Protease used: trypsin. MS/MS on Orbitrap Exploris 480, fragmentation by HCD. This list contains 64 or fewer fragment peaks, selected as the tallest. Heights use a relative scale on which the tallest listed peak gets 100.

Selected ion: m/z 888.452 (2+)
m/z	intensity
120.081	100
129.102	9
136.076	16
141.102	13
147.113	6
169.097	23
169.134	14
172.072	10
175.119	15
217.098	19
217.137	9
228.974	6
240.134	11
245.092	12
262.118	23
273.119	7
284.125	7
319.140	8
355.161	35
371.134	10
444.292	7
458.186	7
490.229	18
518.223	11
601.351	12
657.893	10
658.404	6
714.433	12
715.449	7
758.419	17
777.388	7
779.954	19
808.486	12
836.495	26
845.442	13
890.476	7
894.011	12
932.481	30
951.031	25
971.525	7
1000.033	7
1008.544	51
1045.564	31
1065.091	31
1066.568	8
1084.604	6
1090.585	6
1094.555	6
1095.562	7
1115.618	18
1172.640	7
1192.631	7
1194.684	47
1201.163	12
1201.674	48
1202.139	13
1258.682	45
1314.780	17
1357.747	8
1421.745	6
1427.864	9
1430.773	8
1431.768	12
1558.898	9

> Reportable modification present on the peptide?
Yes, the following: oxidation on M12.

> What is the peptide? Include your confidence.
- PAADYPASLIAM[Oxidation]DAVVR (confidence 99%)

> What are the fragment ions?
1194.684 y12-CH4SO | 1258.682 y12 | 355.161 b4 | 169.097 b2 | 490.229 a5 | 136.076 imm. Y | 175.119 y1 | 141.102 a2 | 518.223 b5 | 240.134 b3 | 1357.747 y13-CH4SO | 444.292 y4 | 777.388 y7 | 890.476 y8 | 1090.585 y10 | 1421.745 y13

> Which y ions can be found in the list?
y1, y4, y7, y8, y10, y12 and y13.

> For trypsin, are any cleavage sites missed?
No missed sites.

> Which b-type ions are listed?
b2, b3, b4 and b5.

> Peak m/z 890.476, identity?
Identity of m/z 890.476: y8 - the last 8 residues (IAMDAVVR), charge 1+.